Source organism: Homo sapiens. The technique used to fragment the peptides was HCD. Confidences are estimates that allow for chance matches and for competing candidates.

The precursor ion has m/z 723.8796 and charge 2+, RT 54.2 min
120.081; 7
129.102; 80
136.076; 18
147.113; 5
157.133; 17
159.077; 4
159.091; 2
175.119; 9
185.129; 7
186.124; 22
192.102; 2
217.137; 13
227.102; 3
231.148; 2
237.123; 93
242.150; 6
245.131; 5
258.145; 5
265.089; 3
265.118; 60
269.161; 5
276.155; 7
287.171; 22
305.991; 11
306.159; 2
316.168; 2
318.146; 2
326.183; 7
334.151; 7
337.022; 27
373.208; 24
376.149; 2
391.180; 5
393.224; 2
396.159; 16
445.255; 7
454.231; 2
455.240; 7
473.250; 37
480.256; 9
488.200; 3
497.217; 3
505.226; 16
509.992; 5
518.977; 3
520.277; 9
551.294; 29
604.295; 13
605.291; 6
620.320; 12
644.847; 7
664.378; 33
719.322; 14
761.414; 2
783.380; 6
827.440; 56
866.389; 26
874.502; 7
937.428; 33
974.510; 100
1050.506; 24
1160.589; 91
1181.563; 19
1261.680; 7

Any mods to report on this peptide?
No.

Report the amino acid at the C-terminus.
Arginine (R)

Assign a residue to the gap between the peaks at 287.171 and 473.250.
The spacing of 186.079 matches tryptophan (W), whose residue mass is 186.079.

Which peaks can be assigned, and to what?
175.119 is y1; 393.224 is y3; 480.256 is y4; 551.294 is y5; 664.378 is y6; 827.440 is y7; 974.510 is y8; 1160.589 is y9; 644.847 is y10²⁺; 159.077 is b2; 287.171 is b3; 473.250 is b4; 620.320 is b5; 783.380 is b6; 269.161 is b3-H2O; 455.240 is b4-H2O; 445.255 is a4; 157.133 is int IA-CO; 185.129 is int IA; 186.124 is int GK; 497.217 is int WFY; 120.081 is imm. F; 136.076 is imm. Y; 159.091 is imm. W

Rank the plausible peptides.
TGKWFYIASAFR (0.99)
Probably co-isolated: TYMLAFDVNDEK (2+, m/z 723.33): 147.113 is y1; 265.118 is b2; 276.155 is y2; 391.180 is y3; 396.159 is b3; 505.226 is y4; 604.295 is y5; 719.322 is y6; 866.389 is y7; 937.428 is y8; 1050.506 is y9